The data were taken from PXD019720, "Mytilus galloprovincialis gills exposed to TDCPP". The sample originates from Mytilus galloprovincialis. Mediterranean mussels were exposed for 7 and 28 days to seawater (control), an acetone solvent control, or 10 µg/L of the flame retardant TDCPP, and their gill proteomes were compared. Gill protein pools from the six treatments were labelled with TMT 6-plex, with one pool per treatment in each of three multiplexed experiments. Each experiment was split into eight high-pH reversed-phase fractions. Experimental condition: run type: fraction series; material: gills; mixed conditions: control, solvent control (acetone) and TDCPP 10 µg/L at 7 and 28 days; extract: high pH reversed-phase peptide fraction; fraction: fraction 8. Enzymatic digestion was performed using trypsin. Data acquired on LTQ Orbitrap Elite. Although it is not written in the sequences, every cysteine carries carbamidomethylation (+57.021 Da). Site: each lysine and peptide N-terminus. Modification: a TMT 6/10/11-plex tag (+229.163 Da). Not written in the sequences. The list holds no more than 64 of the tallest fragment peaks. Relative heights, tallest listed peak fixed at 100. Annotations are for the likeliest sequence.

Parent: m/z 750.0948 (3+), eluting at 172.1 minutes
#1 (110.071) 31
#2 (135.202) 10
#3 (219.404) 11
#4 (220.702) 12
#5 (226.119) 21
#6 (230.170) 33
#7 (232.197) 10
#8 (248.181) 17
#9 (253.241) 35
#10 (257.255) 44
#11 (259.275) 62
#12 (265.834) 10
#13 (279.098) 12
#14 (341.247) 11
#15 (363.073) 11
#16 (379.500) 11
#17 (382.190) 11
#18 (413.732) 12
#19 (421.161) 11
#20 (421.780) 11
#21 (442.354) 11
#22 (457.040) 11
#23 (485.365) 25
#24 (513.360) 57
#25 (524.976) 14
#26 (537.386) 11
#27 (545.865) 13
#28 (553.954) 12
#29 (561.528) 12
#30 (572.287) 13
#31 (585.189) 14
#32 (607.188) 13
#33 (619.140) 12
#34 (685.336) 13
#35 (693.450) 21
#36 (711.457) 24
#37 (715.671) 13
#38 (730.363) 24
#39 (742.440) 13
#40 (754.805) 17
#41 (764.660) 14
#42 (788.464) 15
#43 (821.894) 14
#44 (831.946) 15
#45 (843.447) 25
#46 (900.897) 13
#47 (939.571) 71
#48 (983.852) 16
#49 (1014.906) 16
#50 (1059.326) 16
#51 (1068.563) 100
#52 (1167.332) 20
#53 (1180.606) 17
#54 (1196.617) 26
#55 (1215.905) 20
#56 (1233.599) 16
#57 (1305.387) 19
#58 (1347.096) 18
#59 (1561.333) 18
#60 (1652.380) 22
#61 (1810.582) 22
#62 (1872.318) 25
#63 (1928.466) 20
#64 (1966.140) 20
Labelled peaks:
- imm H, 110.071
- int(GAP), 226.119
- whole tag, 230.170
- a3, 485.365
- b3, 513.360
- b5-H2O, 693.450
- b5, 711.457
- y6, 730.363
- y7, 843.447
- b7, 939.571
- y9, 1068.563
- y11, 1196.617
Hits:
#1 LGIPTIDIGAPQLSMHSIR, fairly confident
Modified residues: only the fixed ones
Monoisotopic mass: 2247.2612 Da
Intensity explained: 35%
Backbone bonds with an ion: 7 of 18
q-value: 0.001
Observed mass: 2247.263 Da
Order not shown by the fragments: L1-I3, P4-T5, I6-D7, G9-A10, P11-Q12, S14-R19